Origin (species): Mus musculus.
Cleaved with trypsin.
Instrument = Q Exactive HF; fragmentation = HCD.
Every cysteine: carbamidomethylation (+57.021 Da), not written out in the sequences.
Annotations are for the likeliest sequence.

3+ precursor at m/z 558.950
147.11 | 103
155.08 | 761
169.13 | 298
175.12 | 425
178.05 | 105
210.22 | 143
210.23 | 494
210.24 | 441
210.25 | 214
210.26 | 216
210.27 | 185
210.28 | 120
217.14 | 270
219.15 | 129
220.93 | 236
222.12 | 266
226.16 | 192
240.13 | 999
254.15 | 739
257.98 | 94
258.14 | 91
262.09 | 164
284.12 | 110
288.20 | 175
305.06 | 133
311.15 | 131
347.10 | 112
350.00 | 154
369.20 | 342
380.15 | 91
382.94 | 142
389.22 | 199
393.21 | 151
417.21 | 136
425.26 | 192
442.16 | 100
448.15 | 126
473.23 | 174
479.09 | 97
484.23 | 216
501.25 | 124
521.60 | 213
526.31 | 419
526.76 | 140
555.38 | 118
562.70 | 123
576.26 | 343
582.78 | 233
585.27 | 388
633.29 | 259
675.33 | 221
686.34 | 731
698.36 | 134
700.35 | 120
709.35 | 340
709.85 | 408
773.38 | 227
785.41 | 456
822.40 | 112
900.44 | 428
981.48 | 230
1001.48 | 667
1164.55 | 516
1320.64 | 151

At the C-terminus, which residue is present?
Residue: arginine (R).

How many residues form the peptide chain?
14 residues.

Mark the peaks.
y1+ = 175.12, b2-H2O+ = 240.13, PGV internal = 254.15, b2+ = 258.14, y2+ = 288.20, YTD internal = 380.15, y6++ = 393.21, PGVY internal = 417.21, y3+ = 425.26, y12+++ = 473.23, y8++ = 501.25, y4+ = 526.31, y9++ = 582.78, PGVYTD internal = 633.29, y5+ = 686.34, y12-H2O++ = 700.35, y12++ = 709.35, y12++ isotope = 709.85, y6+ = 785.41, y7+ = 900.44, y8+ = 1001.48, y9+ = 1164.55, y11+ = 1320.64

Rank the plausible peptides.
EKPGVYTDVCTHIR, probability 99%